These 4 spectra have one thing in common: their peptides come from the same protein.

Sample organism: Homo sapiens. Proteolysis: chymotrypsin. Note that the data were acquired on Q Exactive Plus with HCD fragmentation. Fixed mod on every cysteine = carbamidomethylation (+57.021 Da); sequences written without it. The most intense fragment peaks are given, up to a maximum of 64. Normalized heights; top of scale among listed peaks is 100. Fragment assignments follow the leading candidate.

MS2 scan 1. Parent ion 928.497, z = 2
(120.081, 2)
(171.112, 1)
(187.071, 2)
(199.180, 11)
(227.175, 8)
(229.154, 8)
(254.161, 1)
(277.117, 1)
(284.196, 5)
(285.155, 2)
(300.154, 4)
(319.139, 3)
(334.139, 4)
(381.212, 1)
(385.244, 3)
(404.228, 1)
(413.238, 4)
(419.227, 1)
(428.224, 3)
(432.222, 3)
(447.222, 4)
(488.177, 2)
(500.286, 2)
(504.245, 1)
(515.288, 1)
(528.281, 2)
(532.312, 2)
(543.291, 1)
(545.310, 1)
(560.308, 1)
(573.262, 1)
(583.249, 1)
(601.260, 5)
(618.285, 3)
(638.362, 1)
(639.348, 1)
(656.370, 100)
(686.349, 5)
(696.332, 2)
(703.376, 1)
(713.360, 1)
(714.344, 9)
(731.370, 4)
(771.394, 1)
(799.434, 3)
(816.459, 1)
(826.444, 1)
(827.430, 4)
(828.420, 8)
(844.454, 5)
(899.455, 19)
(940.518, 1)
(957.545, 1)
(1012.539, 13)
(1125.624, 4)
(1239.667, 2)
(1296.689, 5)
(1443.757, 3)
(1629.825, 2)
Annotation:
| m/z | ion |
|---|---|
| 229.154 | y(2)+ |
| 656.370 | y(6)+ |
| 771.394 | y(7)+ |
| 828.420 | y(8)+ |
| 899.455 | y(9)+ |
| 1012.539 | y(10)+ |
| 1125.624 | y(11)+ |
| 1239.667 | y(12)+ |
| 1296.689 | y(13)+ |
| 1443.757 | y(14)+ |
| 1629.825 | y(16)+ |
| 227.175 | b(2)+ |
| 284.196 | b(3)+ |
| 413.238 | b(4)+ |
| 560.308 | b(5)+ |
| 731.370 | b(7)+ |
| 844.454 | b(8)+ |
| 957.545 | b(9)+ |
| 638.362 | y(6)-H2O+ |
| 639.348 | y(6)-NH3+ |
| 713.360 | b(7)-H2O+ |
| 714.344 | b(7)-NH3+ |
| 826.444 | b(8)-H2O+ |
| 827.430 | b(8)-NH3+ |
| 940.518 | b(9)-NH3+ |
| 199.180 | a(2)+ |
| 385.244 | a(4)+ |
| 532.312 | a(5)+ |
| 703.376 | a(7)+ |
| 816.459 | a(8)+ |
| 171.112 | internal LG |
| 187.071 | internal GE |
| 254.161 | internal PR |
| 277.117 | internal EF |
| 285.155 | internal GNL |
| 300.154 | internal LGE |
| 319.139 | internal FGN |
| 334.139 | internal GEF |
| 428.224 | internal PRSS |
| 432.222 | internal FGNL |
| 447.222 | internal LGEF |
| 120.081 | imm F |
Suggested sequence: ILGEFGNLIAGDPRSSPL
Estimated probability: 0.99

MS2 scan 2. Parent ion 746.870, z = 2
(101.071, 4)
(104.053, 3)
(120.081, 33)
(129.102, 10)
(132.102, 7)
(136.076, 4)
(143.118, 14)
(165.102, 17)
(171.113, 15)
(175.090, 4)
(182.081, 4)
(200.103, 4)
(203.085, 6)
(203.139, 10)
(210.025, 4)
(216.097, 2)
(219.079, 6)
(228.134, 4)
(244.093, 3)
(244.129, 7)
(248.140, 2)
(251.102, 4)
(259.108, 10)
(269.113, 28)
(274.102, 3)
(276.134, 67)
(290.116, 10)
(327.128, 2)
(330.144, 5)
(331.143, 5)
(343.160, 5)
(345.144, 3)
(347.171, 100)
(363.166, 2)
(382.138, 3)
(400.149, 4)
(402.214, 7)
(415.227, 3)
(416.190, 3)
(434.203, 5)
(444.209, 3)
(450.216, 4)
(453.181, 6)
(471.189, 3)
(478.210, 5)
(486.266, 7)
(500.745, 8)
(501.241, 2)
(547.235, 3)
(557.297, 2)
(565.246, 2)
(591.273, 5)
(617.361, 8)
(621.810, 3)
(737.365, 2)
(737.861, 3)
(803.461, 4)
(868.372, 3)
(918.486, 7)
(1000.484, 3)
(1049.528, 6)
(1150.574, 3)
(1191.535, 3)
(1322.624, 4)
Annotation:
| m/z | ion |
|---|---|
| 132.102 | y(1)+ |
| 203.139 | y(2)+ |
| 617.361 | y(6)+ |
| 803.461 | y(8)+ |
| 918.486 | y(9)+ |
| 1049.528 | y(10)+ |
| 1150.574 | y(11)+ |
| 1322.624 | y(13)+ |
| 171.113 | b(2)+ |
| 228.134 | b(3)+ |
| 343.160 | b(4)+ |
| 444.209 | b(5)+ |
| 143.118 | a(2)+ |
| 737.861 | precursor-H2O++ |
| 101.071 | imm Q |
| 104.053 | imm M |
Suggested sequence: VAGDTMDSVKQSAAL
Estimated probability: 0.99

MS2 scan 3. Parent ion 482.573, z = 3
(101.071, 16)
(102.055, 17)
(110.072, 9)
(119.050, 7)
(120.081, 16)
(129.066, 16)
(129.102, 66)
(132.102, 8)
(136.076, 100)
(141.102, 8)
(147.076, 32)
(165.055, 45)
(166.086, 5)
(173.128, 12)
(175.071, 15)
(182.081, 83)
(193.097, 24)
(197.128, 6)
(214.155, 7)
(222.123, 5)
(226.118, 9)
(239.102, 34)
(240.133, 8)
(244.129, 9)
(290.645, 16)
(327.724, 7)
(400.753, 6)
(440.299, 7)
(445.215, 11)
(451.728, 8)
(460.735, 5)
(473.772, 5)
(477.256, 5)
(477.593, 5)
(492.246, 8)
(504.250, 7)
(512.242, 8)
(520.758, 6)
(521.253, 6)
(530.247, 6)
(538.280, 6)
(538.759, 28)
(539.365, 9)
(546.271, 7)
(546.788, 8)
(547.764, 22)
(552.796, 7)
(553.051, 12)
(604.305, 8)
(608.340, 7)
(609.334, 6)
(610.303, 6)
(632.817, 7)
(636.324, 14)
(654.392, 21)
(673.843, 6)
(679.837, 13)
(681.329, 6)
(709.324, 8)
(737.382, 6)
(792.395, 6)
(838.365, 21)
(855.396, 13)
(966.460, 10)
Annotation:
| m/z | ion |
|---|---|
| 182.081 | y(1)+ |
| 239.102 | y(2)+ |
| 608.340 | y(5)+ |
| 737.382 | y(6)+ |
| 636.324 | y(10)++ |
| 679.837 | y(11)++ |
| 175.071 | b(2)+ |
| 445.215 | b(4)+ |
| 709.324 | b(6)+ |
| 838.365 | b(7)+ |
| 966.460 | b(8)+ |
| 547.764 | b(9)++ |
| 604.305 | b(10)++ |
| 632.817 | b(11)++ |
| 492.246 | y(8)-H2O++ |
| 538.759 | b(9)-H2O++ |
| 147.076 | a(2)+ |
| 681.329 | a(6)+ |
| 101.071 | imm Q |
| 102.055 | imm E |
| 136.076 | imm Y |
Suggested sequence: SSNRYTEKQIGY
Estimated probability: 0.99

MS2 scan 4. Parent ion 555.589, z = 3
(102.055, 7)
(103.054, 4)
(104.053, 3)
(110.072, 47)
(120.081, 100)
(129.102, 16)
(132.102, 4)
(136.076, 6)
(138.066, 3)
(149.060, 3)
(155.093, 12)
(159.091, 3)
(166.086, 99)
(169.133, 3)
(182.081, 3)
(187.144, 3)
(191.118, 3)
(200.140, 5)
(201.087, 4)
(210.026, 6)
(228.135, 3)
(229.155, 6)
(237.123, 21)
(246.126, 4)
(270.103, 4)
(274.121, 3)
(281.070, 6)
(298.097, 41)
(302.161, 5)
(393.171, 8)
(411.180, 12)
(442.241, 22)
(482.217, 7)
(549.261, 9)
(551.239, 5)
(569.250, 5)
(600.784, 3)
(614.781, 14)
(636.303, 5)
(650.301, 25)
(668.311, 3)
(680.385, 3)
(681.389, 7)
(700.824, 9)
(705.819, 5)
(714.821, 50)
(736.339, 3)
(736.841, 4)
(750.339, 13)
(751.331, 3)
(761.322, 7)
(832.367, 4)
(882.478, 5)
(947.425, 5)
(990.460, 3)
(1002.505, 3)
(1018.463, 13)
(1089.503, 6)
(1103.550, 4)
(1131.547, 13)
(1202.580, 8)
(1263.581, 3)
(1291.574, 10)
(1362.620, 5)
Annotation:
| m/z | ion |
|---|---|
| 166.086 | y(1)+ |
| 237.123 | y(2)+ |
| 298.097 | b(2)+ |
| 411.180 | b(3)+ |
| 482.217 | b(4)+ |
| 569.250 | b(5)+ |
| 549.261 | b(10)++ |
| 614.781 | b(11)++ |
| 650.301 | b(12)++ |
| 714.821 | b(13)++ |
| 750.339 | b(14)++ |
| 393.171 | b(3)-H2O+ |
| 551.239 | b(5)-H2O+ |
| 705.819 | b(13)-H2O++ |
| 270.103 | a(2)+ |
| 201.087 | internal AE |
| 246.126 | internal CI-CO |
| 274.121 | internal CI |
| 102.055 | imm E |
| 104.053 | imm M |
| 110.072 | imm H |
| 120.081 | imm F |
Suggested sequence: HCIASVGSREMAEAF
Estimated probability: 0.99

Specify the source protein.
AP-2 complex subunit alpha-2 (AP2A2, O94973).

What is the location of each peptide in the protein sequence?
SSNRYTEKQIGY (84-95), HCIASVGSREMAEAF (133-147), VAGDTMDSVKQSAAL (156-170), ILGEFGNLIAGDPRSSPL (502-519).

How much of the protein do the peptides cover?
6% of the protein: 60 of 939 residues.